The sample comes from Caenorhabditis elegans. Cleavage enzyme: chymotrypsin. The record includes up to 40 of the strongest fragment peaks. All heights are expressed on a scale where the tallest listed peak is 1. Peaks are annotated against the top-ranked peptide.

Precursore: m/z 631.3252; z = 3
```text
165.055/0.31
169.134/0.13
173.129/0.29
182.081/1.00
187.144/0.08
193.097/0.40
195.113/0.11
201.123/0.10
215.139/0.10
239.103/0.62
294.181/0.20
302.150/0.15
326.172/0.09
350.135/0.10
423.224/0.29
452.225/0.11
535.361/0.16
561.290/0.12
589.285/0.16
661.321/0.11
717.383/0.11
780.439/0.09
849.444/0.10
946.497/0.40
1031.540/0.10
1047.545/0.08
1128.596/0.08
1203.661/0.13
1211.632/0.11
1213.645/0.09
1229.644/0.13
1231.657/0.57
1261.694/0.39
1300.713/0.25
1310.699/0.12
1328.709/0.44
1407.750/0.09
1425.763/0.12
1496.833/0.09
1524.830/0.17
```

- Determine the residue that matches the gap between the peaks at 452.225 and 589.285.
  Taking the difference yields 137.060, in agreement with histidine (H), residue mass 137.059.

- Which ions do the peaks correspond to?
  173.13 is a2; 182.08 is y1; 195.11 is int. PP; 201.12 is b2; 239.10 is y2; 294.18 is int. VPP; 326.17 is int. PVE; 350.14 is y3-H2O; 423.22 is int. PPVE; 452.23 is b4; 561.29 is a5; 589.29 is b5; 661.32 is y6; 717.38 is b6; 1031.54 is b9; 1203.66 is a11; 1213.65 is b11-H2O; 1231.66 is b11; 1300.71 is a12; 1310.70 is b12-H2O; 1328.71 is b12; 1407.75 is b13-H2O; 1425.76 is b13; 1496.83 is a14; 1524.83 is b14

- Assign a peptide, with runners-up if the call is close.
  TVNHHKKGETVPPVEGY
Confidence in the match: very high

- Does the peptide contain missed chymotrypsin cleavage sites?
  There are none.

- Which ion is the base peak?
  At m/z 182.081 the ion is y1, which denotes the last residue (Y), charge 1+.

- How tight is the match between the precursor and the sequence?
  Calculated m/z 631.3269 implies an error of -2.7 ppm.